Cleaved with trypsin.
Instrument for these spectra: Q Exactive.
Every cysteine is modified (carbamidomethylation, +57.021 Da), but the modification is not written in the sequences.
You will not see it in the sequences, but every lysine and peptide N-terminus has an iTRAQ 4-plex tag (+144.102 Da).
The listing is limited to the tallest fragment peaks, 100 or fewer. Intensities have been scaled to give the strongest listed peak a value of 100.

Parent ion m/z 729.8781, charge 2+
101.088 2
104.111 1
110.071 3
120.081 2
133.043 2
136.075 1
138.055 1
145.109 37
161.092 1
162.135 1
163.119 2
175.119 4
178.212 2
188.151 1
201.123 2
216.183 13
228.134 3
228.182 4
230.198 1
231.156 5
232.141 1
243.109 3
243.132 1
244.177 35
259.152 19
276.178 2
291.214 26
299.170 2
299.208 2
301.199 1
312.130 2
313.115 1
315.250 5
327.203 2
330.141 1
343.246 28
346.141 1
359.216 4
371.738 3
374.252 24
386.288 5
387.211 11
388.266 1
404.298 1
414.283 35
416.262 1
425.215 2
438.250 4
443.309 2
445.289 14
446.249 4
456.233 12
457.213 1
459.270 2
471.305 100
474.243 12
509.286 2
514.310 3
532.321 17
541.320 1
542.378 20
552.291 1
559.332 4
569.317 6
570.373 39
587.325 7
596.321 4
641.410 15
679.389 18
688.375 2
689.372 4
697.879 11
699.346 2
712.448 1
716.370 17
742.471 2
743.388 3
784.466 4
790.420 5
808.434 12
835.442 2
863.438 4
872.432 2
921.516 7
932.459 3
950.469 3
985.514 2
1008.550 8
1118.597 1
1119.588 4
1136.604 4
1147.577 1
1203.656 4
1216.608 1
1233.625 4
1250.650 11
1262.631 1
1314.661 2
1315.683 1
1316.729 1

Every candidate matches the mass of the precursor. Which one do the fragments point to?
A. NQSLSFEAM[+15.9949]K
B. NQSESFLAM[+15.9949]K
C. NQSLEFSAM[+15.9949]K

NQSLEFSAM[+15.9949]K, labeled C.

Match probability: 99%
Peak annotations:
- y(1) +K, 291.214
- y(2) +M[+15.9949], 438.250
- y(3) +A, 509.286
- y(4) +S, 596.321
- y(5) +F, 743.388
- y(6) +E, 872.432
- y(7) +L, 985.514
- b(1) +N, 259.152
- b(2) +Q, 387.211
- b(3) +S, 474.243
- b(4) +L, 587.325
- b(5) +E, 716.370
- b(6) +F, 863.438
- b(7) +S, 950.469
- y(2)-CH4SO, 374.252
- y(3)-CH4SO, 445.289
- y(4)-CH4SO, 532.321
- y(5)-CH4SO, 679.389
- y(6)-CH4SO, 808.434
- y(7)-CH4SO, 921.516
- y(8)-CH4SO, 1008.550
- y(9)-CH4SO, 1136.604
- b(3)-H2O, 456.233
- b(3)-NH3, 457.213
- b(4)-H2O, 569.317
- b(5)-NH3, 699.346
- b(7)-H2O, 932.459
- a(1), 231.156
- a(2), 359.216
- a(3), 446.249
- a(4), 559.332
- a(5), 688.375
- a(6), 835.442
- parent-CH4SO²⁺, 697.879
- immonium F, 120.081
- tag ion, 145.109